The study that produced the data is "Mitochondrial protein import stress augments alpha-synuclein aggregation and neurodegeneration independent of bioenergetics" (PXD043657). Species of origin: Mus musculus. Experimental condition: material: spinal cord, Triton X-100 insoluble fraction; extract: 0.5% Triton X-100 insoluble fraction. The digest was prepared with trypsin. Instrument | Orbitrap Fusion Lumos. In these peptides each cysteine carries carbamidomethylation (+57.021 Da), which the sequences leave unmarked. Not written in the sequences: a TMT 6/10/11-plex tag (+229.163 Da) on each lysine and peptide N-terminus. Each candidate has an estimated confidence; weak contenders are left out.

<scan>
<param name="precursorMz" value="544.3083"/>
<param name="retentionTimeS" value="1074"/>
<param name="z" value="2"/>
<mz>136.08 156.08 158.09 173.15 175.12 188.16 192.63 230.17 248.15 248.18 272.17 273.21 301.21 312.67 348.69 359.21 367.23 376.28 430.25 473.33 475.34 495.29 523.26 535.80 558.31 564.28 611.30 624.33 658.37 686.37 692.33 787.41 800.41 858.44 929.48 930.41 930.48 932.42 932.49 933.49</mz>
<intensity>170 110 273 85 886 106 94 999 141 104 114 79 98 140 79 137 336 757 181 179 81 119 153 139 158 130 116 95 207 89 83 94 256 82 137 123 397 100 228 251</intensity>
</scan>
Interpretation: AEQQGGLR
Certainty: almost certain, 99%
Alternatives: nothing close
Modifications: only the fixed ones
Protein match: Sperm-associated antigen 1 (Spag1, Q80ZX8)
Organism: Mus musculus
Precursor neutral mass: 1086.602 Da
Stretches of unproven order: none
Peak annotations: 230.17 intact tag, 175.12 y1, 158.09 y1-NH3, 800.41 b6, 658.37 y6, 430.25 b2, 558.31 b3, 535.80 p-NH3++, 301.21 b1, 787.41 y7, 686.37 b4, 273.21 a1